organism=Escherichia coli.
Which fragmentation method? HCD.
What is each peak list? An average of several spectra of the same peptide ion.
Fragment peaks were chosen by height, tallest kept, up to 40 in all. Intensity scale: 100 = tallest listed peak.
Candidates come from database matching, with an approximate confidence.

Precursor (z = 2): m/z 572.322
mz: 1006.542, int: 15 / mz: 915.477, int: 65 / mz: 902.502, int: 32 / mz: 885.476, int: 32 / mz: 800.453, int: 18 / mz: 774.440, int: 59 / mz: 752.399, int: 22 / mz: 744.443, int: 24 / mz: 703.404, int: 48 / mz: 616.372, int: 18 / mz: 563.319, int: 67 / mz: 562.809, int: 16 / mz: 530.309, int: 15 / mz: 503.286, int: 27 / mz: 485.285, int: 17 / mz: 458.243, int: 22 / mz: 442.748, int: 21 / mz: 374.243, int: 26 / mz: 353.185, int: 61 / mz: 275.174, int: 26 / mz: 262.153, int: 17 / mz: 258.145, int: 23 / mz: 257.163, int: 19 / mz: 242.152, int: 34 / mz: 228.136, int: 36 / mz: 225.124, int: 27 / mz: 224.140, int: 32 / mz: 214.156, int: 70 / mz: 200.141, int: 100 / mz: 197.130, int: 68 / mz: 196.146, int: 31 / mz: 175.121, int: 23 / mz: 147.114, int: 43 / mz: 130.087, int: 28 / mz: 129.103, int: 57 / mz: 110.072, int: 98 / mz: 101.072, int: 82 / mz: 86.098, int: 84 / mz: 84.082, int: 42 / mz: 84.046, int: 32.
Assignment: QLQASIEVQK (secure)
PTMs: none
Chemical formula: C49H86N14O17
Theoretical neutral mass: 1142.6295 Da
Matched intensity: 73%
Backbone bonds with an ion: 8 of 9
Stretches of unproven order: Q1-L2
Peak annotations: {"internal VQ-CO": 200.141, "imm(L/I)": 86.098, "a1": 101.072, "a2": 214.156, "prec-H2O++": 563.319, "b3-NH3": 353.185, "y7": 774.440, "y1-H2O": 129.103, "y6": 703.404, "y1": 147.114, "imm(K-NH3)": 84.082, "internal VQ": 228.136, "b2": 242.152, "y8": 902.502, "y8-NH3": 885.476, "b2-H2O": 224.140, "imm(E-H2O)": 84.046, "y1-NH3": 130.087, "b2-NH3": 225.124, "y4": 503.286, "y2": 275.174, "y3": 374.243, "y2-NH3": 258.145, "b7-H2O": 752.399, "y8-H2O++": 442.748, "y2-H2O": 257.163, "y5": 616.372}